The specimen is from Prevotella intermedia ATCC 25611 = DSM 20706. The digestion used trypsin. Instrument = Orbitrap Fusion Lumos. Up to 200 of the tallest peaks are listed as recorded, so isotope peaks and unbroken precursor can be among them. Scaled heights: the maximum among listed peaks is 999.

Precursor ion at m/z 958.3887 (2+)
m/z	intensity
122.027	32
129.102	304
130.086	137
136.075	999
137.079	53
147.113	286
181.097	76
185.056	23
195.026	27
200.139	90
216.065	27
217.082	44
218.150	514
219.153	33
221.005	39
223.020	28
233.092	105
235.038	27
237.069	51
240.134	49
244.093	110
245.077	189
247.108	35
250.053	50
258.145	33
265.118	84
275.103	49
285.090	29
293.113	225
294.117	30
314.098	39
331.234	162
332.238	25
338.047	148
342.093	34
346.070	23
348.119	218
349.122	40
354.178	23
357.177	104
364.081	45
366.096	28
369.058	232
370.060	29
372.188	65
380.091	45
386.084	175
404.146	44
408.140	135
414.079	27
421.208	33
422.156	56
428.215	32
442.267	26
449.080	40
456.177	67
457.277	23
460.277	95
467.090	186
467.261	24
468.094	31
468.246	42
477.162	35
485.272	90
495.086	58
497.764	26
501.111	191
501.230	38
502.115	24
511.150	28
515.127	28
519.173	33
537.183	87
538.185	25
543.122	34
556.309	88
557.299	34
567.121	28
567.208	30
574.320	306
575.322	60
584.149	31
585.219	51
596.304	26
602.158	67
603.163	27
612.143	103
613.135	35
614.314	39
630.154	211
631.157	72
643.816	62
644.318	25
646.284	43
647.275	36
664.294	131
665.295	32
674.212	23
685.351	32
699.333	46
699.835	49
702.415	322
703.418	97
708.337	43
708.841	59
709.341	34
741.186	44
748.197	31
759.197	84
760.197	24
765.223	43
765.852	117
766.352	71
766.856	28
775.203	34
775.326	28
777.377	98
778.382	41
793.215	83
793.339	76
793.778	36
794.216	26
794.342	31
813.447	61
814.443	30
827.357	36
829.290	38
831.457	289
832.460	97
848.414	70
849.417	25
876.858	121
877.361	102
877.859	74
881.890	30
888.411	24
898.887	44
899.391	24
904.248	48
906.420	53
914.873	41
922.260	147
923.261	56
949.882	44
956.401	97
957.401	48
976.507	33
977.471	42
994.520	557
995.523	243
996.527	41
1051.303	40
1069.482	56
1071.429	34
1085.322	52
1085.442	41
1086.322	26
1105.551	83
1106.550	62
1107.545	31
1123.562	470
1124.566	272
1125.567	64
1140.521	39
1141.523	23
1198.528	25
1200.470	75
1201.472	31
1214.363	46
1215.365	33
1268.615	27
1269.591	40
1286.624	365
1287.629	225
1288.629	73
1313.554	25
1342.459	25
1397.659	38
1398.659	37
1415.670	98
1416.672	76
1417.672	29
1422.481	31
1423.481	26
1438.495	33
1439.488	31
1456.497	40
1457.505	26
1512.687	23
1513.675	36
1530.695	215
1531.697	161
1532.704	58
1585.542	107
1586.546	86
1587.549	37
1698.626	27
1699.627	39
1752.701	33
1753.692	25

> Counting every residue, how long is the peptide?
14 residues in total.

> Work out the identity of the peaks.
y_1 +K	147.113
y_2 +A	218.150
y_3 +I	331.234
y_4 +E	460.277
y_5 +N	574.320
y_6 +K	702.415
y_7 +E	831.457
y_8 +Y	994.520
y_8^2+	497.764
y_9 +E	1123.562
y_10 +Y	1286.624
y_10^2+	643.816
y_11 +E	1415.670
y_11^2+	708.337
y_12 +D	1530.695
y_12^2+	765.852
y_13 +C[Cysteinyl]	1752.701
y_13^2+	876.858
b_2 +YC[Cysteinyl]	386.084
b_3 +D	501.111
b_4 +E	630.154
b_5 +Y	793.215
b_6 +E	922.260
b_7 +Y	1085.322
b_8 +E	1214.363
b_9 +K	1342.459
b_10 +N	1456.497
b_11 +E	1585.542
b_12 +I	1698.626
y_1-H2O	129.102
y_1-NH3	130.086
y_2-H2O	200.139
y_4-H2O	442.267
y_5-H2O	556.309
y_7-H2O	813.447
y_8-H2O	976.507
y_9-H2O	1105.551
y_10-H2O	1268.615
y_10-NH3	1269.591
y_11-H2O	1397.659
y_11-H2O^2+	699.333
y_12-H2O	1512.687
y_12-NH3	1513.675
b_4-H2O	612.143
b_5-H2O	775.203
b_6-H2O	904.248
b_10-H2O	1438.495
a_4	602.158
a_5	765.223
prec-NH3^2+	949.882
int(DE-CO)	217.082
int(EK-H2O)	240.134
int(NE)	244.093
int(DE)	245.077
int(EK)	258.145
int(EY-CO)	265.118
int(EY-H2O)	275.103
int(EY)	293.113
int(C[Cysteinyl]D)	338.047
int(EKN-H2O)	354.178
int(NEI)	357.177
int(EKN)	372.188
int(EYE-H2O)	404.146
int(DEY)	408.140
int(YEK)	421.208
int(EYE)	422.156
int(NEIA)	428.215
int(C[Cysteinyl]DE-H2O)	449.080
int(YEY)	456.177
int(C[Cysteinyl]DE)	467.090
int(KNEI)	485.272
int(EKNE)	501.230
int(DEYE)	537.183
int(EYEY)	585.219
Imm-Y	136.075
Imm-Y isotope	137.079
y_2 isotope	219.153
int(EY) isotope	294.117
y_3 isotope	332.238
int(C[Cysteinyl]DE) isotope	468.094
b_3 isotope	502.115
int(DEYE) isotope	538.185
y_5 isotope	575.322
a_4 isotope	603.163
b_4 isotope	631.157
y_10^2+ isotope	644.318
y_11-H2O^2+ isotope	699.835
y_6 isotope	703.418
y_11^2+ isotope	708.841
y_11^2+ 2nd isotope	709.341
y_12^2+ isotope	766.352
y_12^2+ 2nd isotope	766.856
b_5 isotope	794.216
y_7 isotope	832.460
y_13^2+ isotope	877.361
y_13^2+ 2nd isotope	877.859
b_6 isotope	923.261
y_8 isotope	995.523
y_8 2nd isotope	996.527
b_7 isotope	1086.322
y_9-H2O isotope	1106.550
y_9-H2O 2nd isotope	1107.545
y_9 isotope	1124.566
y_9 2nd isotope	1125.567
b_8 isotope	1215.365
y_10 isotope	1287.629
y_10 2nd isotope	1288.629
y_11-H2O isotope	1398.659
y_11 isotope	1416.672
y_11 2nd isotope	1417.672
b_10-H2O isotope	1439.488
b_10 isotope	1457.505
y_12 isotope	1531.697
y_12 2nd isotope	1532.704
b_11 isotope	1586.546
b_11 2nd isotope	1587.549
b_12 isotope	1699.627
y_13 isotope	1753.692

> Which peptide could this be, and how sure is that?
{"YC[Cysteinyl]DEYEYEKNEIAK": 0.90}